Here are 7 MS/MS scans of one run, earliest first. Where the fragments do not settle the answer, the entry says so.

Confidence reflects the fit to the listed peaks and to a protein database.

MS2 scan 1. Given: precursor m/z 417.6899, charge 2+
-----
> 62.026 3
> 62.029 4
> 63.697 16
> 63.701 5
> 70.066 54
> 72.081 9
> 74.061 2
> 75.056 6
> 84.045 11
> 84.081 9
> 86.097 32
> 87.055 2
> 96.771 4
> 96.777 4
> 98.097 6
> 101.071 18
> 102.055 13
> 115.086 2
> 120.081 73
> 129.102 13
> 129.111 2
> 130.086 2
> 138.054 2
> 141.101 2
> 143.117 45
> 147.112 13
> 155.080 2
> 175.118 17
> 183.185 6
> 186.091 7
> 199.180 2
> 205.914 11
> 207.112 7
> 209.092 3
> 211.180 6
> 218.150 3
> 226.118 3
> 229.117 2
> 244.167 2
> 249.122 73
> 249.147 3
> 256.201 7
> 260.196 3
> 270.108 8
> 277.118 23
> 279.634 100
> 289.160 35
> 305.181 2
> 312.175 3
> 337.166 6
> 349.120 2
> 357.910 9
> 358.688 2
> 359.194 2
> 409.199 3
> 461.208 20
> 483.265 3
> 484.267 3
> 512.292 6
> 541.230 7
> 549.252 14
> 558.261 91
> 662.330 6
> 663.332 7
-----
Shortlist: no reliable match

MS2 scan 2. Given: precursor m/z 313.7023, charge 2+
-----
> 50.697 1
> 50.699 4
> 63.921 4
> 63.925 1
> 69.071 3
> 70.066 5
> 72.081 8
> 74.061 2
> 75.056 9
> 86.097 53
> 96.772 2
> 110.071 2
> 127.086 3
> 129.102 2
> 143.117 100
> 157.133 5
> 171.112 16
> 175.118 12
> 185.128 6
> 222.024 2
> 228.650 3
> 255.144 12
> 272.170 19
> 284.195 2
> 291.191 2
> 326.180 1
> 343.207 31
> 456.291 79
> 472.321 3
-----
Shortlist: unassigned

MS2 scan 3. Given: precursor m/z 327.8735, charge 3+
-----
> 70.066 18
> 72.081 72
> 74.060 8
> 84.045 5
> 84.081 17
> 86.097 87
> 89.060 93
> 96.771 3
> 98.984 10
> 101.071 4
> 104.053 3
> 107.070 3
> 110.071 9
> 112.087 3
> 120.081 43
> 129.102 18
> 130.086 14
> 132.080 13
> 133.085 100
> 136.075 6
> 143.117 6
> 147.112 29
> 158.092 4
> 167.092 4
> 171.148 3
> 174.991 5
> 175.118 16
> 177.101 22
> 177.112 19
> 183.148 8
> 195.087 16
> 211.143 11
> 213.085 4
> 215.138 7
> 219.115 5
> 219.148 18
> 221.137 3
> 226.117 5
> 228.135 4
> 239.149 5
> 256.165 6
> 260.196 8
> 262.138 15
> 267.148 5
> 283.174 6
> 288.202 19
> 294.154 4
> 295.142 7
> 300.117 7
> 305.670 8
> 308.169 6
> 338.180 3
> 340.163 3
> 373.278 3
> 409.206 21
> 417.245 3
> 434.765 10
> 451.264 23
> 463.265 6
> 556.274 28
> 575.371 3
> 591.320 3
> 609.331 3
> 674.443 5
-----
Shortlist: no peptide assigned

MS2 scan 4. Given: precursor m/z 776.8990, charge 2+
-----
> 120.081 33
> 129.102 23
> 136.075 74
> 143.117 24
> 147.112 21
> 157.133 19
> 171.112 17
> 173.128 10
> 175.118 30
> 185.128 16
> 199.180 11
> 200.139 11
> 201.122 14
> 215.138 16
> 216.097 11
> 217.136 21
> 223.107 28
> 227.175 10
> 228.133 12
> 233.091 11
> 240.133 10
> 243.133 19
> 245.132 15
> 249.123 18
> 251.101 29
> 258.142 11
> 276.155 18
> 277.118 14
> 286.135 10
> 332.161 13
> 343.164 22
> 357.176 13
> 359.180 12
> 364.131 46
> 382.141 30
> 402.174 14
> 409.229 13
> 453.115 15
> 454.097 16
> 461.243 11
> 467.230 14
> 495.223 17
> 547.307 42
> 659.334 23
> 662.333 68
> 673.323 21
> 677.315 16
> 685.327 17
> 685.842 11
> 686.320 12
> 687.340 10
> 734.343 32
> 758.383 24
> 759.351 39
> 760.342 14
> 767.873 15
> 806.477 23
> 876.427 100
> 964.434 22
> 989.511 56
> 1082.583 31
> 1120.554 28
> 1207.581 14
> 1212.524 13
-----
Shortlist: unassigned

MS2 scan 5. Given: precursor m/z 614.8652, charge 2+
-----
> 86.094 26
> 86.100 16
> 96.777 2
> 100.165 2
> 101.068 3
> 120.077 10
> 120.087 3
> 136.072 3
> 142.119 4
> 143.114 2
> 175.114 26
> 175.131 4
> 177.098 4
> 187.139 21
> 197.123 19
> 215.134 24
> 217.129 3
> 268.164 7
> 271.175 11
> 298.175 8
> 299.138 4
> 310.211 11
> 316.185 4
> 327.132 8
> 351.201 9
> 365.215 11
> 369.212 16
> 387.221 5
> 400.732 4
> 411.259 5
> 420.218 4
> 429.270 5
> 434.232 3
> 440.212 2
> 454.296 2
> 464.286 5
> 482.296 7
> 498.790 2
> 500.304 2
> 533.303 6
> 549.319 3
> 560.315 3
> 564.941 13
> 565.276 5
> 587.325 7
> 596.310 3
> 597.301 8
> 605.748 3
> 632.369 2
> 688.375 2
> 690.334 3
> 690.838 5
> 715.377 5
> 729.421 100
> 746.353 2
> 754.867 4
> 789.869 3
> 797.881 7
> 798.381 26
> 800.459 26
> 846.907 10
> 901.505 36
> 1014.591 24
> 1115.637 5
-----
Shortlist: no reliable match

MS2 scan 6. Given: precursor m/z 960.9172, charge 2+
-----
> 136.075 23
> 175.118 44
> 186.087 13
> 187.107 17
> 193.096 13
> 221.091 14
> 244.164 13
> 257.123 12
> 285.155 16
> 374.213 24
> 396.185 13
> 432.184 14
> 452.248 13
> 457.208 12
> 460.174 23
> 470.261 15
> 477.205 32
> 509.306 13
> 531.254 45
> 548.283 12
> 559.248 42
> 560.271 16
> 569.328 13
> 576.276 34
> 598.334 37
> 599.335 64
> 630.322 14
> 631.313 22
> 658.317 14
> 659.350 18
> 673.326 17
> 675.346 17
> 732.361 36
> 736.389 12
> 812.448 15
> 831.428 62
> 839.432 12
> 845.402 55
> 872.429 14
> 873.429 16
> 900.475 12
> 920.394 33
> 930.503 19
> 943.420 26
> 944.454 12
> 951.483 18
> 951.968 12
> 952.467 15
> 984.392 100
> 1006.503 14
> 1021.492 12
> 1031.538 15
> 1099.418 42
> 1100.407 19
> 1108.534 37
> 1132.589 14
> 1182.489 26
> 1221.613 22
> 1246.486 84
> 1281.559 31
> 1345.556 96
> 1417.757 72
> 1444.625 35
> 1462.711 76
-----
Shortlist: not identified

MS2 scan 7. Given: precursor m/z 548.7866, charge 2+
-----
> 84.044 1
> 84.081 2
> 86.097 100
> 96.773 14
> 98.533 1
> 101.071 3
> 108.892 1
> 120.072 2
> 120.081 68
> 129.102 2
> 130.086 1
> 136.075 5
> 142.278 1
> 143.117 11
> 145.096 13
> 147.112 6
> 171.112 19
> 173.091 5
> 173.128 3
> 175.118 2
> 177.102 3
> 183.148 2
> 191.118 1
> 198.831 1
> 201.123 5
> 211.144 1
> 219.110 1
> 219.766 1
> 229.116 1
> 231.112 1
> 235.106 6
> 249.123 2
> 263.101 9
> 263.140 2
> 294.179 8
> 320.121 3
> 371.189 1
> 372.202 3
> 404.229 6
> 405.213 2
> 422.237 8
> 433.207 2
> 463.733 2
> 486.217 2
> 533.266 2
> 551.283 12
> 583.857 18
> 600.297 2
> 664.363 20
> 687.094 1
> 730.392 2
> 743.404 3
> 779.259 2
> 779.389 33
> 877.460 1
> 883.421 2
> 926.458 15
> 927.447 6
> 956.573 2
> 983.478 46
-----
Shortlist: none found

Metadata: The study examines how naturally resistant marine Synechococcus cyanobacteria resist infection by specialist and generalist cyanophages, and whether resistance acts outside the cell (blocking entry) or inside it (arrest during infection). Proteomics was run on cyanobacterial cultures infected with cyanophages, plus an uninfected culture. Conditions of this sample: organism: Synechococcus; treatment: cyanophage infection. Digestion was done with trypsin. Data were collected with HCD fragmentation on Q Exactive.